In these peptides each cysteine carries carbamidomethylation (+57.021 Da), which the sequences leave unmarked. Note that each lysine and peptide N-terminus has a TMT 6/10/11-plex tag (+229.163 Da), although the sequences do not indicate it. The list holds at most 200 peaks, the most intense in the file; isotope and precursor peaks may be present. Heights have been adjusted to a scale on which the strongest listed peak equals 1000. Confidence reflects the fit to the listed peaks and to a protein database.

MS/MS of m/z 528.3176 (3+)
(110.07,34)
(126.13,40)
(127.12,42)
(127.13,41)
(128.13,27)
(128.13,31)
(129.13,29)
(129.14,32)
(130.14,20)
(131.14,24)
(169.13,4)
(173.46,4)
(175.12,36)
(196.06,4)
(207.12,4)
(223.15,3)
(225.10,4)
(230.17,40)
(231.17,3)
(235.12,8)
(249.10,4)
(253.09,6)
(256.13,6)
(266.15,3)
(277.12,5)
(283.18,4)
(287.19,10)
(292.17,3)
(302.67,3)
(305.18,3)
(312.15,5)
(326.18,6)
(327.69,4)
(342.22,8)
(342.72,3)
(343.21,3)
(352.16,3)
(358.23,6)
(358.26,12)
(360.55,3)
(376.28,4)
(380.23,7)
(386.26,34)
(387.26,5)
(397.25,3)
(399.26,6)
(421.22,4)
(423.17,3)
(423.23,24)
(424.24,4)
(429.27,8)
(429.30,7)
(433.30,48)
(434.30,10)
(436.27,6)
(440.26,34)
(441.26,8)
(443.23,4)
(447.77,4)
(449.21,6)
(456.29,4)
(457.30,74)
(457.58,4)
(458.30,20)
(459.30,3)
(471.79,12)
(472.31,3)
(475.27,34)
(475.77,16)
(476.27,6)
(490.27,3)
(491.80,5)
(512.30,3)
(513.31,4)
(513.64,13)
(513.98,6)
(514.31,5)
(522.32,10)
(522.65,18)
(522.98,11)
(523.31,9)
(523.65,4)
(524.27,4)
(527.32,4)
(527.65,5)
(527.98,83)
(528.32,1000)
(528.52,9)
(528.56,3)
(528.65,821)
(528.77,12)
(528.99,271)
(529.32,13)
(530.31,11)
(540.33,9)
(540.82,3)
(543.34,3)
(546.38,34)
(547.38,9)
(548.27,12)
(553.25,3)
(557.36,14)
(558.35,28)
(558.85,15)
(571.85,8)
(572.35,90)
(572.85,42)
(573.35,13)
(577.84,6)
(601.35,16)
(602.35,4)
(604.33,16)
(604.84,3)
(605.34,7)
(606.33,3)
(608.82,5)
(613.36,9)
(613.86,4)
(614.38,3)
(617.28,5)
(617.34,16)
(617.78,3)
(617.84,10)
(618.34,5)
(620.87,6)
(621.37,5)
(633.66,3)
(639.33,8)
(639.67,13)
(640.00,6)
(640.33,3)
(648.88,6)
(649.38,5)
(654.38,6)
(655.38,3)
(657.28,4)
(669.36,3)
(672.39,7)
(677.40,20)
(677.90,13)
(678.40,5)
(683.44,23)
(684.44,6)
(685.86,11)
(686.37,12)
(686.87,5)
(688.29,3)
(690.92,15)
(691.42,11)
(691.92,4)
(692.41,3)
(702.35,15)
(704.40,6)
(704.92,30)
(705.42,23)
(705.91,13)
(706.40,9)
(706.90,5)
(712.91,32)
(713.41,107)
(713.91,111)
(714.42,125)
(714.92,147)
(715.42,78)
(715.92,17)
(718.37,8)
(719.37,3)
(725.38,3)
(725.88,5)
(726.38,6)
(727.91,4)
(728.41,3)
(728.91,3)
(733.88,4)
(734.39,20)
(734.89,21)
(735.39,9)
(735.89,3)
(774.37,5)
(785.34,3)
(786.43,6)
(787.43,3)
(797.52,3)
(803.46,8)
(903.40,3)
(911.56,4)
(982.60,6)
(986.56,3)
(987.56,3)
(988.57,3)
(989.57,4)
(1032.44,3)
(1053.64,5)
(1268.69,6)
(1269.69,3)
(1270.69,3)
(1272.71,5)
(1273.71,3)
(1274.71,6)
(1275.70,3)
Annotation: tag reporter (126.13) | tag reporter (127.12) | tag reporter (127.13) | tag reporter (128.13) | tag reporter (128.13) | tag reporter (129.13) | tag reporter (129.14) | tag reporter (130.14) | tag reporter (131.14) | y1 (175.12) | tag ion (230.17) | tag ion isotope (231.17) | internal-PPA (266.15) | b1 (287.19) | y3-NH3 (326.18) | y3 (343.21) | b2 (358.23) | y5^2 (399.26) | y4-NH3 (423.23) | y4-NH3 isotope (424.24) | b3 (429.27) | y4 (440.26) | y4 isotope (441.26) | y6-NH3^2 (447.77) | y6^2 (456.29) | y7^2 (491.80) | b4-H2O (512.30) | parent-H2O^3 (522.32) | parent-NH3^3 (522.65) | parent-NH3^3 isotope (522.98) | parent-NH3^3 2nd isotope (523.31) | parent-NH3^3 3rd isotope (523.65) | parent^3 (528.32) | parent^3 isotope (528.65) | parent^3 2nd isotope (528.99) | parent^3 3rd isotope (529.32) | b4 (530.31) | internal-ANK (543.34) | b8^2 (572.35) | b8^2 isotope (572.85) | a5 (573.35) | y9^2 (577.84) | b5 (601.35) | b5 isotope (602.35) | y10^2 (613.36) | y10^2 isotope (613.86) | b9^2 (620.87) | y11^2 (648.88) | y11^2 isotope (649.38) | b6-H2O (654.38) | b6-H2O isotope (655.38) | b6 (672.39) | b11^2 (704.92) | b11^2 isotope (705.42) | b7 (786.43) | b7 isotope (787.43) | y5 (797.52) | y6 (911.56) | y7 (982.60) | y8 (1053.64)
Shortlist:
1. GAATAANKPPAR (confidence 99%)
Molecular formula: C63[13C]8H121N19[15N]2O19
Monoisotopic mass: 1581.9357 Da
Cleavages seen: 10 of 11
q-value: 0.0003
Protein match: Peroxisomal hydratase-dehydrogenase-epimerase (CTHT_0039010, G0S3V4)
Residues whose order the peaks leave open: P10-A11

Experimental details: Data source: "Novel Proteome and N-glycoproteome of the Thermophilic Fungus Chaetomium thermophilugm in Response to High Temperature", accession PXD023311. The sample is from Thermochaetoides thermophila. Recorded for this sample: strain: CGMCC 3.17990; material: mycelium; medium: CCM medium; time: 3 days growth; temperature: 30, 50 and 55 °C mixed in one TMT set; fraction: 6. The protease used was trypsin. Spectra were acquired by HCD fragmentation; the instrument was Q Exactive Plus.